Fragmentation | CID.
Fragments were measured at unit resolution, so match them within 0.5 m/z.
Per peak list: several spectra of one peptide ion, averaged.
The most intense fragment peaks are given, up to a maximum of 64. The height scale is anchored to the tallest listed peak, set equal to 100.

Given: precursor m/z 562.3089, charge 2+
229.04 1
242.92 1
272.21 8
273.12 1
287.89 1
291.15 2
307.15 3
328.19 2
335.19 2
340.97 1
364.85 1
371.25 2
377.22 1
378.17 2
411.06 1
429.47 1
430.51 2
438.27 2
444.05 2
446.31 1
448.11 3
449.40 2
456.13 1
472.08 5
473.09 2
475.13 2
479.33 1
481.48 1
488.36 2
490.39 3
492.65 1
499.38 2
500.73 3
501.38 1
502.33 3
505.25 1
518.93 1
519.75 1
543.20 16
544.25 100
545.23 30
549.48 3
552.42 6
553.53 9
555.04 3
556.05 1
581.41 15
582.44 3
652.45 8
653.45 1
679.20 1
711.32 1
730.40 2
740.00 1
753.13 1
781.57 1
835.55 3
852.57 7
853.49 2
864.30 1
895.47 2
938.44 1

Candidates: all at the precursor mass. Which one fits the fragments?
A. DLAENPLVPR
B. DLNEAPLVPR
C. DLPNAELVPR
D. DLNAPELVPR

B; DLNEAPLVPR.

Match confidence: secure
Identified fragments:
272.21 → y2
371.25 → y3
472.08 → b4
473.09 → b4 iso1
543.20 → b5
553.53 → p-H2O 2+
581.41 → y5
582.44 → y5 iso1
652.45 → y6
653.45 → y6 iso1
835.55 → b8-NH3
852.57 → b8
853.49 → b8 iso1
895.47 → y8